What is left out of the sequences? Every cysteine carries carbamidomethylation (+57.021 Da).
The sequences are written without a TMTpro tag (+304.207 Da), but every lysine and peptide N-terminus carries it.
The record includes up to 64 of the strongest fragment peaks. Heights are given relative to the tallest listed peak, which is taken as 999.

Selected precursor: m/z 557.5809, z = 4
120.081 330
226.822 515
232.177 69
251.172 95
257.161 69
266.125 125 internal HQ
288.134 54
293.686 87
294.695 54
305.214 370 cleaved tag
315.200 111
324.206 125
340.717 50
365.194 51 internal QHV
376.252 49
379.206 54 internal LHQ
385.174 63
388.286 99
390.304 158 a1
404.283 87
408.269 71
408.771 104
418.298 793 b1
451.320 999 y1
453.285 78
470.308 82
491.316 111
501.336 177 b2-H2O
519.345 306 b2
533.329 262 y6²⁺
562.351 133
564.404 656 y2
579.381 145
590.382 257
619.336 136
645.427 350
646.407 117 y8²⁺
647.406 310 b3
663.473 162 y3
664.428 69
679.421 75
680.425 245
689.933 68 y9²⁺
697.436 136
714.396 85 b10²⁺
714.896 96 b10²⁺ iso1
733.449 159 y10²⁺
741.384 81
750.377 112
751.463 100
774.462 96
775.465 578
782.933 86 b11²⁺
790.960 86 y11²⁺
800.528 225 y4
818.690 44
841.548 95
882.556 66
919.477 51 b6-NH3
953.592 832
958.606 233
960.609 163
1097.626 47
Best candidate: LTQDSSLLHQHVLK (0.99)
Molecular formula: C87[13C]14H169N23[15N]4O28 | Calculated monoisotopic mass: 2226.2981 Da | Error: -1.6 ppm | Share of listed intensity explained: 46% | Backbone bonds with an ion: 11 of 13

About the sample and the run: Cleaved with trypsin. Tandem mass spectra were obtained on Orbitrap Fusion Lumos.